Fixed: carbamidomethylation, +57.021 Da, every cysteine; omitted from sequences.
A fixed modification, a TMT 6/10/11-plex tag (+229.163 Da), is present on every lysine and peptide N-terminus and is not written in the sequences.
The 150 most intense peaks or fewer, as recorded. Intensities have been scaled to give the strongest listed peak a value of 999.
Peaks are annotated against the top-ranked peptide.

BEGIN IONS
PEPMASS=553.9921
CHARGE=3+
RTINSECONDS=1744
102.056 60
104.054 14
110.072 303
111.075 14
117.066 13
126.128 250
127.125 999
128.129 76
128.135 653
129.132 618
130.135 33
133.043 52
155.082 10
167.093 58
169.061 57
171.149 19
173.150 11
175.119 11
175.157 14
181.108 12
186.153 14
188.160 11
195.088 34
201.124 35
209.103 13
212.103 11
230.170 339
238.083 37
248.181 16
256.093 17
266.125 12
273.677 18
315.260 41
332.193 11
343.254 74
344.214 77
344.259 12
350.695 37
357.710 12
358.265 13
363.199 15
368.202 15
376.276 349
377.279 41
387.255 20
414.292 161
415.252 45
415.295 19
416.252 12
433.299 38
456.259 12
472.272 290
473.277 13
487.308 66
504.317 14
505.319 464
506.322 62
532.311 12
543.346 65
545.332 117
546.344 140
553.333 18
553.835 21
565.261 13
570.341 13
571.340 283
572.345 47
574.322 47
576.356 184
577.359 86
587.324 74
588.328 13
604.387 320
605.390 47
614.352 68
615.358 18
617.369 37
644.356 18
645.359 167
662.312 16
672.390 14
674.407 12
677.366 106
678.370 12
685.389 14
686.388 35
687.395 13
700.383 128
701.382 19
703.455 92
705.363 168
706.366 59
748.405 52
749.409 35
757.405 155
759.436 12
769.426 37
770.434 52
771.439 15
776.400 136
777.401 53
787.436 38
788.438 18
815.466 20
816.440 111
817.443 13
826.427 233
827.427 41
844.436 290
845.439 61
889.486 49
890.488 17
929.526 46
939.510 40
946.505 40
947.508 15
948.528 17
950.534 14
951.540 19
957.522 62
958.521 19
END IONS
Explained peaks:
immonium E: 102.056
tag reporter: 126.128
tag reporter: 127.125
tag reporter: 128.129
tag reporter: 128.135
tag reporter: 129.132
tag reporter: 130.135
int SL: 201.124
intact tag: 230.170
b1: 344.214
y1-18: 358.265
y1: 376.276
y1 isotope: 377.279
a2: 387.255
b2: 415.252
b2 isotope: 416.252
b3: 472.272
b3 isotope: 473.277
y2-18: 487.308
y2: 505.319
y2 isotope: 506.322
a4: 543.346
b4: 571.340
b4 isotope: 572.345
y3: 604.387
y3 isotope: 605.390
a5: 672.390
b5: 700.383
b5 isotope: 701.382
y4: 703.455
b6: 757.405
a7: 816.440
a7 isotope: 817.443
b7-18: 826.427
b7-18 isotope: 827.427
b7: 844.436
b7 isotope: 845.439
a8: 929.526
b8-18: 939.510
b8: 957.522
b8 isotope: 958.521
Suggested sequence: NAGVEGSLVVEK
Conf.: confident, 99%
Modified residues: only the fixed ones | Calculated mass: 1658.9609 Da | Precursor mass error: -3.9 ppm | Cleavages seen: 11 of 11 | Taxon: Danio rerio | Stretches of unproven order: none

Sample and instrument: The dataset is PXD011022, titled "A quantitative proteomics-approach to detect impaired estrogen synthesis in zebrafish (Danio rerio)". This one is from Danio rerio. Proteins were cut into peptides with trypsin. Acquisition was done on Q Exactive.